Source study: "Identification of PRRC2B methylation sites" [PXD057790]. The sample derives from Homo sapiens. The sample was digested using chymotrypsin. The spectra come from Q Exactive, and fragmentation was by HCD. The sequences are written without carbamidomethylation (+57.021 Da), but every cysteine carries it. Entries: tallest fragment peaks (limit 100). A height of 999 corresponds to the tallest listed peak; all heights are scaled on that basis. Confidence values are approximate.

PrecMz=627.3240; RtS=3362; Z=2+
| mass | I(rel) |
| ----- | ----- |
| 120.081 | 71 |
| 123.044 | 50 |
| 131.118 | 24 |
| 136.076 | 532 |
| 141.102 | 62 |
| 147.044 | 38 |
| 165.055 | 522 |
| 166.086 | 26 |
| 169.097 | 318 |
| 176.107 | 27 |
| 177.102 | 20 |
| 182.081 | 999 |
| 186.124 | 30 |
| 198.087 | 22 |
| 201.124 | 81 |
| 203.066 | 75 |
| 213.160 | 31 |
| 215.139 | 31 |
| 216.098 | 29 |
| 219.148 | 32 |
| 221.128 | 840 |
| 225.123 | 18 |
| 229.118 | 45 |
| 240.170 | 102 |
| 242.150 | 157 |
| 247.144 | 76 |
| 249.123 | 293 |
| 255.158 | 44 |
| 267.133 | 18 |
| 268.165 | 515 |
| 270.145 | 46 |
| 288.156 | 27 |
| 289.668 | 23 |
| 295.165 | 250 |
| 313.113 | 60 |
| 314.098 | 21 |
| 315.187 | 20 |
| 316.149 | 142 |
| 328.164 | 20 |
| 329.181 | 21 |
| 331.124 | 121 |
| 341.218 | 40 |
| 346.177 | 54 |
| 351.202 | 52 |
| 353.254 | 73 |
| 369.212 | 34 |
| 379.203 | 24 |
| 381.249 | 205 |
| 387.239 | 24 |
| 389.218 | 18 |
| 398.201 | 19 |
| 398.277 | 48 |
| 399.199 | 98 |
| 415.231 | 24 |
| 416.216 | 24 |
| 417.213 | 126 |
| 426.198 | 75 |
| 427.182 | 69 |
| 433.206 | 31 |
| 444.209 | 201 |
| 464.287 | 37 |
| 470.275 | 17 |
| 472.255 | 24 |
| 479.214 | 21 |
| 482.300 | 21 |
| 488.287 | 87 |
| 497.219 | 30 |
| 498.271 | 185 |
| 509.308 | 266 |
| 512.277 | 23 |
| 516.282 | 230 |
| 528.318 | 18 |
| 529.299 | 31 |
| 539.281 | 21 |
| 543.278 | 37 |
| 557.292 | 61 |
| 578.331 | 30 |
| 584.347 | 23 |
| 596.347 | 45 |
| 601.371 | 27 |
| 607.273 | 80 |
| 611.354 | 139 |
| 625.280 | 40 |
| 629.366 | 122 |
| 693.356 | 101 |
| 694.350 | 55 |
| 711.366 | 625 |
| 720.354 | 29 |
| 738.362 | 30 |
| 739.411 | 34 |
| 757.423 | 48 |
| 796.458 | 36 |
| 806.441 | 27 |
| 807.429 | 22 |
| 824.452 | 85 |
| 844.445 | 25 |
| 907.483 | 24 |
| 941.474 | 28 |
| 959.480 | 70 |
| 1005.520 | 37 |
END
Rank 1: TFPAVLQSDLY
Certainty: high
Formula: C59H88N12O18 | Theoretical neutral mass: 1252.6340 Da | Error: -0.4 ppm | Intensity explained: 70% | Bond coverage: 9 of 10 | Cleavage: one end was not made by the enzyme | Residues whose order the peaks leave open: T1-F2
Marked peaks:
120.081,imm(F)
136.076,imm(Y)
141.102,internal PA-CO
169.097,internal PA
182.081,y1
198.087,internal QS-H2O
201.124,internal DL-CO
203.066,internal SD
213.160,internal VL
216.098,internal QS
221.128,a2
229.118,internal DL
242.150,internal LQ
249.123,b2
268.165,internal PAV
295.165,y2
313.113,internal QSD-H2O
316.149,internal SDL
328.164,b3-H2O
329.181,internal LQS
331.124,internal QSD
341.218,internal VLQ
346.177,b3
381.249,internal PAVL
389.218,a4
399.199,b4-H2O
415.231,internal FPAV
417.213,b4
444.209,internal LQSD
479.214,y4-H2O
488.287,a5
497.219,y4
498.271,b5-H2O
509.308,internal PAVLQ
516.282,b5
601.371,a6
607.273,y5-H2O
611.354,b6-H2O
625.280,y5
629.366,b6
720.354,y6-H2O
738.362,y6
739.411,b7-H2O
757.423,b7
844.445,b8
941.474,b9-H2O
959.480,b9
1005.520,y9